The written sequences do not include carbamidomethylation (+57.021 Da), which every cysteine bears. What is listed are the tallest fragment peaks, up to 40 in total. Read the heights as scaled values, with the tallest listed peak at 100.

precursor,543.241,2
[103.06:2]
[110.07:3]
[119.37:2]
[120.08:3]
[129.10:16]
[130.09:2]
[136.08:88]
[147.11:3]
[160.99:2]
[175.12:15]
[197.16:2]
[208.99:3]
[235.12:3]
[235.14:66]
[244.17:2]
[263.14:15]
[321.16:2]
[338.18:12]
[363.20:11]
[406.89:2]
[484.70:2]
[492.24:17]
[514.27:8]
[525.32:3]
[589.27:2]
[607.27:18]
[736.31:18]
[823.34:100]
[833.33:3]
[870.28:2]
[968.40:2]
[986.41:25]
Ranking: {"VYSEDETSR": "confident, 99%"}
Mods: none
Molecular formula: C44H68N12O20
Calculated monoisotopic mass: 1084.4673 Da
Backbone bonds with an ion: 7 of 8
Source protein: Growth factor receptor-bound protein 14 (GRB14, Q14449)
Location: 112-120
Taxon: Homo sapiens
Precursor neutral mass: 1084.467 Da
Interpreted peaks:
- 823.34: y7
- 136.08: Y immonium
- 235.14: a2
- 986.41: y8
- 736.31: y6
- 607.27: y5
- 492.24: y4
- 175.12: y1
- 263.14: b2
- 363.20: y3
- 484.70: y8-H2O^2
- 968.40: y8-H2O
- 589.27: y5-H2O

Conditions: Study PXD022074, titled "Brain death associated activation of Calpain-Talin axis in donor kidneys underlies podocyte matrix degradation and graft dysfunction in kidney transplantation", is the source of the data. Source organism: Homo sapiens. Digestion was done with trypsin. Acquisition was done on Q Exactive HF.